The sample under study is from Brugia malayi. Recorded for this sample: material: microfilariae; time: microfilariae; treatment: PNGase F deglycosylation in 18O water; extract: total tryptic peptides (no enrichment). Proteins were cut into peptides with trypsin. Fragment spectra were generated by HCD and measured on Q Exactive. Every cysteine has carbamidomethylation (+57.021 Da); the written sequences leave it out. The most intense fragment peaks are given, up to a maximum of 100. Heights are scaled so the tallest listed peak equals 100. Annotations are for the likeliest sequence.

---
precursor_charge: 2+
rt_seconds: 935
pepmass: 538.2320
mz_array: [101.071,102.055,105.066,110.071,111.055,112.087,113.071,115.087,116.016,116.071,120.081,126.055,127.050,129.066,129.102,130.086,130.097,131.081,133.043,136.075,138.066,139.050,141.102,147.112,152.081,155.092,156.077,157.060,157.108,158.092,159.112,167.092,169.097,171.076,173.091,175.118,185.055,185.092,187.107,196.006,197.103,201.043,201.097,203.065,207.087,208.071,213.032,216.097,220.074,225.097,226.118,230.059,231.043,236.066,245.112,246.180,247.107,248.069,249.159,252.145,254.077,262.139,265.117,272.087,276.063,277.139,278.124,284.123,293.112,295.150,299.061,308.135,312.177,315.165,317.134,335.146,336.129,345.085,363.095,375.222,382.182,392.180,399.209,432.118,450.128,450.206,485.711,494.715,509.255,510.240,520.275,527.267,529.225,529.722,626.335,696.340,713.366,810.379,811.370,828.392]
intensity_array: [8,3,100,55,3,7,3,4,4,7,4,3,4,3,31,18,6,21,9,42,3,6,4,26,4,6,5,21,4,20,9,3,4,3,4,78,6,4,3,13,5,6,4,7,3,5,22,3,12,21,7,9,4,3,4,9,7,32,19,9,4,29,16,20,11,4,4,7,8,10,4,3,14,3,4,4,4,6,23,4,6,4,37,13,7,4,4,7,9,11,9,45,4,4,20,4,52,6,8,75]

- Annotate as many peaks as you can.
  101.07 Q immonium, 110.07 H immonium, 112.09 R-NH3 immonium, 133.04 C(cam) immonium, 157.11 y1-H2O, 158.09 y1-NH3, 159.11 internal SV-CO, 169.10 internal SV-H2O, 175.12 y1, 185.06 internal DS-H2O, 187.11 internal SV, 197.10 internal SH-CO, 203.07 internal DS, 207.09 internal SH-H2O, 216.10 internal QS, 220.07 a2, 225.10 internal SH, 230.06 b2-H2O, 248.07 b2, 276.06 internal CD, 295.15 y2-NH3, 312.18 y2, 315.17 internal SVQ, 345.09 b3-H2O, 363.10 b3, 382.18 y3-NH3, 399.21 y3, 432.12 b4-H2O, 450.13 b4, 485.71 y8-H2O(2+), 494.72 y8(2+), 509.26 y4-H2O, 510.24 y4-NH3, 527.27 y4, 529.23 precursor-H2O(2+), 529.72 precursor-NH3(2+), 626.34 y5, 696.34 y6-NH3, 713.37 y6, 810.38 y7-H2O, 811.37 y7-NH3, 828.39 y7

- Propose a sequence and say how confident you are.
  SCDSVQSHR
Probability: 0.99

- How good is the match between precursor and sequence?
  The m/z calculates to 538.2329, so the error is -1.7 ppm.

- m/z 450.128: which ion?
  m/z 450.128, ion b4, the first 4 residues (SCDS), charge 1+.